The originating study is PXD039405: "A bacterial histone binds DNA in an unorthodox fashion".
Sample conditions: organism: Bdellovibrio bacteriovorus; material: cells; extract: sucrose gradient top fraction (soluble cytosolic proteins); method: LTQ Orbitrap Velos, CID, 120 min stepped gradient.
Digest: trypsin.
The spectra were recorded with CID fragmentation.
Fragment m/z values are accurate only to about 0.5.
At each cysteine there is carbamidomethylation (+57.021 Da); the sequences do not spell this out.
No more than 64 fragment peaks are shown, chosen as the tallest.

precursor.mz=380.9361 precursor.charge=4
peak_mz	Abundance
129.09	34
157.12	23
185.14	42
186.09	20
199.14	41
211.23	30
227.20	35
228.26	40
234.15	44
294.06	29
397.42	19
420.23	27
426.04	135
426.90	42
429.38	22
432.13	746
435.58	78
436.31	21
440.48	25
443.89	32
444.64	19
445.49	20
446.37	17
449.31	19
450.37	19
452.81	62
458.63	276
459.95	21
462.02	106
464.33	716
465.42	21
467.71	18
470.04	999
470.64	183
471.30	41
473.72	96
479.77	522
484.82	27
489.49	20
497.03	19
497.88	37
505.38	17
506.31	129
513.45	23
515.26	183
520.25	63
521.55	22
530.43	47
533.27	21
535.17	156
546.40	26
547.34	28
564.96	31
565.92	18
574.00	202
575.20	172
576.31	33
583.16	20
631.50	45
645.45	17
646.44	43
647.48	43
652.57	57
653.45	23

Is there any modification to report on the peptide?
Modifications to report: none.

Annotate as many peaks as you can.
228.26 b2+, 426.04 y11-H2O+++, 432.13 y11+++, 462.02 y8++, 470.04 y12+++, 530.43 y9++, 574.00 y10++, 647.48 y11++

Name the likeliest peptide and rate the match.
LNFSHGSHEDHLK
Confidence: 0.99